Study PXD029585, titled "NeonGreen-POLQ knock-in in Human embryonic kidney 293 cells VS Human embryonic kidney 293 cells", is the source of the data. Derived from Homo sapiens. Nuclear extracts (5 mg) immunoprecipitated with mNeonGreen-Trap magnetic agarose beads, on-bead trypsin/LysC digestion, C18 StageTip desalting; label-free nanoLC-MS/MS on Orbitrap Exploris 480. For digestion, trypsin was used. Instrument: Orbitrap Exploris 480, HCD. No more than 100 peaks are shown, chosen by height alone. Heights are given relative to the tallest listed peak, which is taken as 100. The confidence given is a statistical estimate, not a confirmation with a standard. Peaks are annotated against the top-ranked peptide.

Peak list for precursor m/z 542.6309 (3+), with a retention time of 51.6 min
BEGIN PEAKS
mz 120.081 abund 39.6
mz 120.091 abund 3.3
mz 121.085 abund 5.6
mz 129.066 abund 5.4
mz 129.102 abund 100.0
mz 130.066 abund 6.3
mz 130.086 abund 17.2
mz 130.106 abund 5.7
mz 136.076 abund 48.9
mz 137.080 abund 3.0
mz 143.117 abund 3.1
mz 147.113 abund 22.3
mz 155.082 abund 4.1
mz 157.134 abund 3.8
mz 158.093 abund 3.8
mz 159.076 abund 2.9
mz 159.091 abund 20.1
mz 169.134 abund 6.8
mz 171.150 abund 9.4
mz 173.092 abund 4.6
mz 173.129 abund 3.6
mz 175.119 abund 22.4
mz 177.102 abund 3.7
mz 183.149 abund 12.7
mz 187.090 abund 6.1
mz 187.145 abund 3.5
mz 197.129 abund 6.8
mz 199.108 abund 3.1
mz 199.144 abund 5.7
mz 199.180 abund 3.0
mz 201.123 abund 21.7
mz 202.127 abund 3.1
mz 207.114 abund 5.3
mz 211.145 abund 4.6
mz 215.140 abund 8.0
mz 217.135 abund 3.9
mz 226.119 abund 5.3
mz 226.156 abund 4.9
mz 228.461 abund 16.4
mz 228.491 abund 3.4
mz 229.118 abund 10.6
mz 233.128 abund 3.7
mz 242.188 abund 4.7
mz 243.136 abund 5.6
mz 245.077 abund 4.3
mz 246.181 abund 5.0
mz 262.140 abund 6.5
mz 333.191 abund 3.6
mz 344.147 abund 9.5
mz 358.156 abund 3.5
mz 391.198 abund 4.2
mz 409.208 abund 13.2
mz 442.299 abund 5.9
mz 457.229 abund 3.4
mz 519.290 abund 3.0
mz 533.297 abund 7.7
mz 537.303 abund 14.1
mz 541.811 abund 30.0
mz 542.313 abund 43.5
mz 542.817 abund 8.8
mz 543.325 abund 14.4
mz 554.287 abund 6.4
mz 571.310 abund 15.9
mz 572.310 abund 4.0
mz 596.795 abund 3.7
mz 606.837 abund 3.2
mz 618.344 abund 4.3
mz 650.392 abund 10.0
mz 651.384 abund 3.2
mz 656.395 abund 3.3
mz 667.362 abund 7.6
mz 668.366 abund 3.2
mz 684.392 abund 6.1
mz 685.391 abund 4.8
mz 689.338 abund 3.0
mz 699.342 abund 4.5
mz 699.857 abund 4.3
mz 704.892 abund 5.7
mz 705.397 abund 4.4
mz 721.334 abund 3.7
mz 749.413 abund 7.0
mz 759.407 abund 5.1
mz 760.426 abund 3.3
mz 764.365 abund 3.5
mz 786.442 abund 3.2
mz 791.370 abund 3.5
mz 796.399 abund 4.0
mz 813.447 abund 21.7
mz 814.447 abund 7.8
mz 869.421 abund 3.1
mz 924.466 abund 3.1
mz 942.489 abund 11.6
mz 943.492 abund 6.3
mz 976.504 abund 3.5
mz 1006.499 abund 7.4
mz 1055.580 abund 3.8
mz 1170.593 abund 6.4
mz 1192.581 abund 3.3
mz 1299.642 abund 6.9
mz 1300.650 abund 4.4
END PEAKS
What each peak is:
mz,ion
147.113,y1 +K
262.140,y2 +D
409.208,y3 +F
537.303,y4 +K
650.392,y5 +L
942.489,y7 +EY
1055.580,y8 +I
1170.593,y9 +D
1299.642,y10 +E
699.857,y11++ +V
571.310,b5
684.392,b6 +I
813.447,b7 +E
976.504,b8 +Y
129.102,y1-H2O
130.086,y1-NH3
391.198,y3-H2O
519.290,y4-H2O
924.466,y7-H2O
211.145,b2-NH3
554.287,b5-NH3
667.362,b6-NH3
796.399,b7-NH3
656.395,a6
344.147,int VED
457.229,int VEDI
120.081,F immonium
136.076,Y immonium
121.085,F immonium isotope
130.106,y1-H2O isotope
137.080,Y immonium isotope
572.310,b5 isotope
668.366,b6-NH3 isotope
685.391,b6 isotope
814.447,b7 isotope
943.492,y7 isotope
1300.650,y10 isotope
Proposed sequence: KVVEDIEYLKFDK
Certainty: 99%
Not ruled out: none
Formula: C76H120N16O23
Calculated monoisotopic mass: 1624.8712 Da
Intensity explained: 50%
Cleavages seen: 11 of 12
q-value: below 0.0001
Source protein: NADH dehydrogenase [ubiquinone] 1 alpha subcomplex subunit 10, mitochondrial (NDUFA10, O95299)
Species: Homo sapiens
Residues the ladder does not order: K1-V2